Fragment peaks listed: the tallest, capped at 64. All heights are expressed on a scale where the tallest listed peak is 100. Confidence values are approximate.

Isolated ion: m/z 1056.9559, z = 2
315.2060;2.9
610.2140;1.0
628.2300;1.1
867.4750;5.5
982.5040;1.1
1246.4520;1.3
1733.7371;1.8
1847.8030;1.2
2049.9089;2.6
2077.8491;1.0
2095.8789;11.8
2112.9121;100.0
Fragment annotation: y3 315.2060, b5-H2O 610.2140, b5 628.2300, y8 867.4750, y9 982.5040, b10 1246.4520, y15 1733.7371, precursor 2112.9121
Peptide candidates: {"TYDTM(+15.99)C(+71.04)TNNDPNNNLPAK": "35%", "anything else": "65%"}
Neutral mass: 2111.897 Da

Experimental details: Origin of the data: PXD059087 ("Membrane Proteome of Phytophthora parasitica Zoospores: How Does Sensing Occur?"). The sample was taken from Phytophthora nicotianae. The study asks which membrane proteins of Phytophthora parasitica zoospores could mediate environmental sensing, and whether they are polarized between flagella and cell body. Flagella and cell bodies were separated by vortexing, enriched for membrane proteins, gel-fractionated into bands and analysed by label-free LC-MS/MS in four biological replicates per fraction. Sample conditions: material: zoospore flagella membrane fraction; time: zoospore stage; medium: V8 liquid medium, then 2% water agar for 7 days, zoospores released in water; extract: membrane-enriched (Mem-PER), SDS-PAGE gel band in-gel tryptic digest. Enzyme: trypsin. Acquisition was done on timsTOF Pro.